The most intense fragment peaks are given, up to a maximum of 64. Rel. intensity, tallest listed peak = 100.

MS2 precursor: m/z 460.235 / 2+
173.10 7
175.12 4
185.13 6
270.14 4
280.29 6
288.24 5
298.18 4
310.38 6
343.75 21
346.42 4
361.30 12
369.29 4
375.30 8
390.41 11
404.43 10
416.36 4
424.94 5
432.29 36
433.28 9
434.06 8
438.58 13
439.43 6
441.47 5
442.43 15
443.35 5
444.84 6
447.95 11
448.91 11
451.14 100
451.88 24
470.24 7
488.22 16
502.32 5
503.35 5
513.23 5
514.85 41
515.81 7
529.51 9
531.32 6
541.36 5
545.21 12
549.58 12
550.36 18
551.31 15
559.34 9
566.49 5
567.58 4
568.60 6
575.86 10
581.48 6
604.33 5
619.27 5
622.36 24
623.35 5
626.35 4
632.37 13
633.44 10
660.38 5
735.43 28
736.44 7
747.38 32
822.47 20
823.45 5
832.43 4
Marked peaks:
- b2, 173.10
- y1, 175.12
- b3-H2O, 270.14
- b3, 288.24
- y2, 361.30
- b4, 375.30
- y3, 432.29
- y3 13C, 433.28
- parent-H2O++, 451.14
- b5-H2O, 470.24
- b5, 488.22
- a6, 531.32
- b6-H2O, 541.36
- y4, 545.21
- b6, 559.34
- y5, 632.37
- y6, 747.38
Possible peptides: {"ATDSLAWR": "99%"}
Modifications: none | Elemental formula: C40H62N12O13 | Intensity explained: 38% | Bonds covered: 6 of 7 | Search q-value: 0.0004 | Observed mass: 918.455 Da | Order taken from the database: A1-T2

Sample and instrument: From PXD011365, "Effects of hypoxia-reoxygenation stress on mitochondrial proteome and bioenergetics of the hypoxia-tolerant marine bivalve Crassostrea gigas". The sample under study is from Magallana gigas. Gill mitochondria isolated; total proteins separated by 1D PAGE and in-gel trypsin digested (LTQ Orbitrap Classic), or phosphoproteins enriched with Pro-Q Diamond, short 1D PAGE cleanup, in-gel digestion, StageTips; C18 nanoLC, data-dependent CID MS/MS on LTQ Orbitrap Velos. The sample: material: gill mitochondria; extract: phosphoprotein-enriched mitochondrial proteins. The proteins underwent trypsin digestion. Expect fragment mass errors of up to 0.5 m/z.